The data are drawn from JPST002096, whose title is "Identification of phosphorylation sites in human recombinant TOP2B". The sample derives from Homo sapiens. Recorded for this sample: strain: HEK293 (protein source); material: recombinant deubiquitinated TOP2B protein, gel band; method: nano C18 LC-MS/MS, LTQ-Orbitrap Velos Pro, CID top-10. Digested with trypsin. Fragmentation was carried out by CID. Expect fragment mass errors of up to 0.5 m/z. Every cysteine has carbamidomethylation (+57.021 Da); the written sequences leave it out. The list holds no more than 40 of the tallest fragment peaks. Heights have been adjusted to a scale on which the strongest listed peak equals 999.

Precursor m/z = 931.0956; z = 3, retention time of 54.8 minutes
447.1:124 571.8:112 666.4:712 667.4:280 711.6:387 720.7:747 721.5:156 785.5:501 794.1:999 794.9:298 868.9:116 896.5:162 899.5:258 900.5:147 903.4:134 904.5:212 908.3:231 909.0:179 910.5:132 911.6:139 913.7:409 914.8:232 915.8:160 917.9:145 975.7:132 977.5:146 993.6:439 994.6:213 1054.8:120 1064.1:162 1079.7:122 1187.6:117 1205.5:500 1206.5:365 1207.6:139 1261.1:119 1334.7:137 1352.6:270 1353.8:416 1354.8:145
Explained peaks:
y6 666.4
y6 iso1 667.4
y13-H2O 2+ 711.6
y13 2+ 720.7
y14 2+ 794.1
y8 896.5
y16 2+ 908.3
b9 977.5
y9 993.6
y9 iso1 994.6
b11-H2O 1187.6
b11 1205.5
b11 iso1 1206.5
b12 1352.6
Possible identities:
1. T[Dehydrated]SFDQDSDVDIFPSDFPTEPPSLPR, less likely, 10%
2. TSFD[Dehydrated]QDSDVDIFPSDFPTEPPSLPR, less likely, 5%
3. TSFDQD[Dehydrated]SDVDIFPSDFPTEPPSLPR, less likely, 5%
4. TSFDQDSD[Dehydrated]VDIFPSDFPTEPPSLPR, less likely, 5%
The site of the modification is ambiguous.
Neutral mass: 2790.265 Da